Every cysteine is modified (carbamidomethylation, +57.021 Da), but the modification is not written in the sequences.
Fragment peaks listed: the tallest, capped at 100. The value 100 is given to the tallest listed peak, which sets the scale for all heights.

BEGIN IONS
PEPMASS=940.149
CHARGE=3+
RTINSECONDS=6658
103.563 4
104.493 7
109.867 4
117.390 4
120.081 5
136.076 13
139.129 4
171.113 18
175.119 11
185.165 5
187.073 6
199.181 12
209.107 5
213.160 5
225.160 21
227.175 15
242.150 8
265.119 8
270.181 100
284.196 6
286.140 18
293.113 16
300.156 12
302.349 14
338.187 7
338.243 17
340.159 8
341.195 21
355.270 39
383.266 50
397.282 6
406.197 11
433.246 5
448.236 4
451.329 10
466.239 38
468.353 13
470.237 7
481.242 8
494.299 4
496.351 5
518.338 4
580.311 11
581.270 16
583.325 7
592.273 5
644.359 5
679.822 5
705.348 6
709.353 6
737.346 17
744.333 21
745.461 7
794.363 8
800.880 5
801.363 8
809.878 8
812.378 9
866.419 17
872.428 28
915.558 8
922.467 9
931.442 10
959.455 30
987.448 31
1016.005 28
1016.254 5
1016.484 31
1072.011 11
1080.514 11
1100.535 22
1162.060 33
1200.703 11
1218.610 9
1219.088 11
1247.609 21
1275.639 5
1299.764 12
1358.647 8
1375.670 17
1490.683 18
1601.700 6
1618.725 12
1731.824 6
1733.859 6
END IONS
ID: LGVLIYELGELQDQFIDKYDQYR (99%)
Bond coverage: 20 of 22 | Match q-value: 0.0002 | Protein match: Sphingolipid long chain base-responsive protein LSP1 (LSP1, Q12230) | Residues: 104-126 | Protein's organism: Saccharomyces cerevisiae | Order taken from the database: L1-G2, G9-E10
Peak annotations: 120.081 F immonium, 136.076 Y immonium, 171.113 b2, 175.119 y1, 185.165 int VL-CO, 187.073 int GE, 199.181 int LI-CO, 213.160 int VL, 227.175 int LI, 242.150 int LQ, 265.119 int YE-CO, 270.181 b3, 293.113 int YE, 300.156 int ELG, 338.187 y2, 355.270 a4, 383.266 b4, 406.197 int IYE, 466.239 y3, 468.353 a5, 496.351 b5, 581.270 y4, 679.822 y10-NH3++, 737.346 y11-NH3++, 744.333 y5, 800.880 y12-H2O++, 801.363 y12-NH3++, 809.878 y12++, 866.419 y13++, 872.428 y6, 959.455 y15++, 987.448 y7, 1016.005 y16++, 1072.011 y17-NH3++, 1080.514 y17++, 1100.535 y8, 1162.060 y18++, 1200.703 b11, 1218.610 y19++, 1247.609 y9, 1358.647 y10-NH3, 1375.670 y10, 1490.683 y11, 1601.700 y12-NH3, 1618.725 y12, 1731.824 y13

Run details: Organism of origin: Saccharomyces cerevisiae. Sample conditions: material: isolated mitochondria; extract: digitonin-solubilised protein complexes, blue native gel slice; fraction: gel slice 113. Protein cleavage by trypsin. Data were collected on Orbitrap Exploris 480.